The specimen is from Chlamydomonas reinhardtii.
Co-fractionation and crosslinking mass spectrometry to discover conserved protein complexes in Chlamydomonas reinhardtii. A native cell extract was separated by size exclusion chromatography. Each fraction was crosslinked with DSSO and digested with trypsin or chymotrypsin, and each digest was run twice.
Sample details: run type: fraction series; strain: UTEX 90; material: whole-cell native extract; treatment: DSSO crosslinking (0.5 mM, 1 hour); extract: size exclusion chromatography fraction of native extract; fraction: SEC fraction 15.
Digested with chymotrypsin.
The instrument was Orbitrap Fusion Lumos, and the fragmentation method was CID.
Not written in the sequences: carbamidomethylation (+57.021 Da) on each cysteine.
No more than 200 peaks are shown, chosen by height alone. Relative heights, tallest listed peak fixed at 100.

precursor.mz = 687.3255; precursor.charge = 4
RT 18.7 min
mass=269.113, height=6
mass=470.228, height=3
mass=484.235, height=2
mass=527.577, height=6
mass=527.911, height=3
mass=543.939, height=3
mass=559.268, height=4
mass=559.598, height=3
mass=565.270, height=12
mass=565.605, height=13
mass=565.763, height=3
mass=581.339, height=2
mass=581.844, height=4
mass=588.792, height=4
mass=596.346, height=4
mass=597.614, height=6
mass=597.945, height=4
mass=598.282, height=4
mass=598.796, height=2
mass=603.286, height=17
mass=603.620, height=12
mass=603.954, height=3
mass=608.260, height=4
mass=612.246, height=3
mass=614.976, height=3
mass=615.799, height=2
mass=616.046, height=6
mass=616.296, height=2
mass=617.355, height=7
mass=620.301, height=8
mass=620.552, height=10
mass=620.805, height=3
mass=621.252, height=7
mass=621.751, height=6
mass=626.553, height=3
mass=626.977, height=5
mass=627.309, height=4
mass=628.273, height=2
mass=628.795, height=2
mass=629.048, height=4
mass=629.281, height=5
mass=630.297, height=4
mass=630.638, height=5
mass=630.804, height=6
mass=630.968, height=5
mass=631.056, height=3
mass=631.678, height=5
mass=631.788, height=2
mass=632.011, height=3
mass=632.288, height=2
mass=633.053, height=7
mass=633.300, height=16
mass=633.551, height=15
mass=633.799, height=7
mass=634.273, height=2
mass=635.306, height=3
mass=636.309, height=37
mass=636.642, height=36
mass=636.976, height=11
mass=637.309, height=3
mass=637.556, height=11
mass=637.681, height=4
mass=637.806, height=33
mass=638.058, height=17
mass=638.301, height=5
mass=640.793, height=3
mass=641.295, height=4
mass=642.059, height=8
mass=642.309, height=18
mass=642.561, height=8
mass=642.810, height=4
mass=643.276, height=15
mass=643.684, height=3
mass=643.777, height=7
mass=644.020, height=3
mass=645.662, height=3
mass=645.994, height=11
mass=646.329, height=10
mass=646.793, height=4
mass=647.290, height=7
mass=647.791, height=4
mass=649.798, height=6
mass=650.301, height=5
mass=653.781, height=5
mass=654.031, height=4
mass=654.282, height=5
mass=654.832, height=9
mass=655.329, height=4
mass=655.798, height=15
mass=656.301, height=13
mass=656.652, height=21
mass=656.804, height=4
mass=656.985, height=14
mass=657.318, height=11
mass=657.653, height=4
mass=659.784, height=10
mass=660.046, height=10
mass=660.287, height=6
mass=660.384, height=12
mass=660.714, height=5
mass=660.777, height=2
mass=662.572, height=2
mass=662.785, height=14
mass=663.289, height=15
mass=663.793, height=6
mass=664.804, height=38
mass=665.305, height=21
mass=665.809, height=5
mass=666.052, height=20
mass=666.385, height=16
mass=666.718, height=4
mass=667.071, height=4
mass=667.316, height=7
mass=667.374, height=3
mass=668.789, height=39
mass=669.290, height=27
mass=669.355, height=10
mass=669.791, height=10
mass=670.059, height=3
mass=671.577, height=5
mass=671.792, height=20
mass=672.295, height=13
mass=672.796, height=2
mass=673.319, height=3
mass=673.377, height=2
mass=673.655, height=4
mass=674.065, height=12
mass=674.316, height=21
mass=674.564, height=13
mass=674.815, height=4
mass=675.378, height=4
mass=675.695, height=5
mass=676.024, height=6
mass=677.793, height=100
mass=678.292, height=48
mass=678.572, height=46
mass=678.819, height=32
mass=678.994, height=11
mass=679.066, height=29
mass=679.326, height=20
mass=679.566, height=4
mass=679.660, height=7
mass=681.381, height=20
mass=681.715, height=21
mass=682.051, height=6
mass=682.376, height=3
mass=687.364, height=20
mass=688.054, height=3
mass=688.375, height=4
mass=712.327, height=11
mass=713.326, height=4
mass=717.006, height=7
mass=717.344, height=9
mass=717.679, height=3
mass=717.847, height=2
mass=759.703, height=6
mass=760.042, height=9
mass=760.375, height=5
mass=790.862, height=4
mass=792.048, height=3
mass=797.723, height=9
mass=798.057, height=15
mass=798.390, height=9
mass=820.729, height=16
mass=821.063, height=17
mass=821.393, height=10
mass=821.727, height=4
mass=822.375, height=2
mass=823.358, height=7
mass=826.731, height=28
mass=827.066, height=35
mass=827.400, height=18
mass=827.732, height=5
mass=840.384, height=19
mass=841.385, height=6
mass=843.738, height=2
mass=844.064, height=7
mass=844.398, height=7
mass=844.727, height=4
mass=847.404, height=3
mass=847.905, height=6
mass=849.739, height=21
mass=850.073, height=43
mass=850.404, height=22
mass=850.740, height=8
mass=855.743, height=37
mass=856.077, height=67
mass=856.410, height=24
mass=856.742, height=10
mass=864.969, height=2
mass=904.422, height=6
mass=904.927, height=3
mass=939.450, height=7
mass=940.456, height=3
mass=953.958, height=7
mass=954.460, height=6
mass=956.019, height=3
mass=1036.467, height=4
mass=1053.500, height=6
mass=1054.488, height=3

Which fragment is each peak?
y2 = 269.113; y8^2 = 470.228; b13^3 = 527.577; b13^3 13C = 527.911; b14^3 = 565.270; b14^3 13C = 565.605; b10^2 = 588.792; b15^3 = 603.286; b15^3 13C = 603.620; b15^3 13C2 = 603.954; b16^3 = 636.309; b16^3 13C = 636.642; b16^3 13C2 = 636.976; b16^3 13C3 = 637.309; b17^3 = 678.994; b17^3 13C = 679.326; b17^3 13C2 = 679.660; y6 = 712.327; y6 13C = 713.326; b18^3 = 717.006; b18^3 13C = 717.344; b18^3 13C2 = 717.679; b19^3 = 759.703; b19^3 13C = 760.042; b19^3 13C2 = 760.375; b13^2 = 790.862; b20^3 = 797.723; b20^3 13C = 798.057; b20^3 13C2 = 798.390; y7-H2O = 822.375; y7-NH3 = 823.358; b21^3 = 826.731; b21^3 13C = 827.066; b21^3 13C2 = 827.400; b21^3 13C3 = 827.732; y7 = 840.384; y7 13C = 841.385; b14^2 = 847.404; b14^2 13C = 847.905; b22^3 = 855.743; b22^3 13C = 856.077; b22^3 13C2 = 856.410; b22^3 13C3 = 856.742; b15^2 = 904.422; b15^2 13C = 904.927; y8 = 939.450; y8 13C = 940.456; b16^2 = 953.958; b16^2 13C = 954.460; y9-NH3 = 1036.467; y9 = 1053.500

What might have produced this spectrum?
RGRM(+15.99)STKEVDEQM(+15.99)LNVQNKNSSY [very strong]

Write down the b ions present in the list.
b10, b13, b14, b15, b16, b17, b18, b19, b20, b21 and b22.